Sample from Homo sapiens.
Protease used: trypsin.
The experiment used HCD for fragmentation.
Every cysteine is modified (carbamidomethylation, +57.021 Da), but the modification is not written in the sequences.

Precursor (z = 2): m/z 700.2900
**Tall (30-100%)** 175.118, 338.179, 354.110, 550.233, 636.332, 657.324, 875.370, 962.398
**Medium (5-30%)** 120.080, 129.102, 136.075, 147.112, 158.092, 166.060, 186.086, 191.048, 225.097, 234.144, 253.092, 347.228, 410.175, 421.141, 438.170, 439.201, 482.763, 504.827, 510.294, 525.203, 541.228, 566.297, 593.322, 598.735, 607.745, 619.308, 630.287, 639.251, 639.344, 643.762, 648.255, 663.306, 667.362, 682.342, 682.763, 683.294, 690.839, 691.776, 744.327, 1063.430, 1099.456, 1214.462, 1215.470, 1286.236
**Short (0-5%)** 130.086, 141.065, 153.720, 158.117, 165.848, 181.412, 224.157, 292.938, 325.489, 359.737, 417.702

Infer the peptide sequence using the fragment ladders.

Precursor at m/z 700.2900 and 2+, hence neutral mass 1398.565 Da.

y-ion ladder, read starting at the C-terminus, from H2O plus a proton (19.018):
y1 175.118: +156.100 = R
y2 338.179: +163.061 = Y
y4 630.287: +292.108 = a mass that would fit E + Y
y5 744.327: +114.040 = N
y6 875.370: +131.043 = M
y7 962.398: +87.028 = S
y8 1099.456: +137.058 = H
From the final y ion to the whole peptide (MH+): 300.12 = a mass that would fit H + Y, or N + W

Series: b; read from: N-terminus; start: a proton (1.007):
b2 186.086: +185.079 = a mass that would fit A + N, or G + Q
b4 438.170: +252.084 = a mass that would fit D + H
b5 525.203: +87.033 = S

From b 186.086, y 1099.456 and the neutral mass: 115.04 = D

These steps get as far as (185.079 Da)DHSMN(292.108 Da)YR, leaving the gaps open.

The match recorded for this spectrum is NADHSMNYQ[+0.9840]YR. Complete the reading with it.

NA accounts for the 185.079 gap (calc. 185.080).
YQ[+0.9840] accounts for the 292.108 gap (calc. 292.106).
Calculated mass 1398.562 Da; observed 1398.565 Da.

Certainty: 90%
Peak assignments: 136.075 (immonium Y), 158.092 (a2), 175.118 (y1), 186.086 (b2), 225.097 (int. HS), 253.092 (int. DH), 338.179 (y2), 410.175 (a4), 421.141 (b4-NH3), 438.170 (b4), 525.203 (b5), 541.228 (y8-H2O++), 550.233 (y8++), 598.735 (y9-H2O++), 607.745 (y9++), 630.287 (y4), 691.776 (precursor-NH3++), 744.327 (y5), 875.370 (y6), 962.398 (y7), 1099.456 (y8)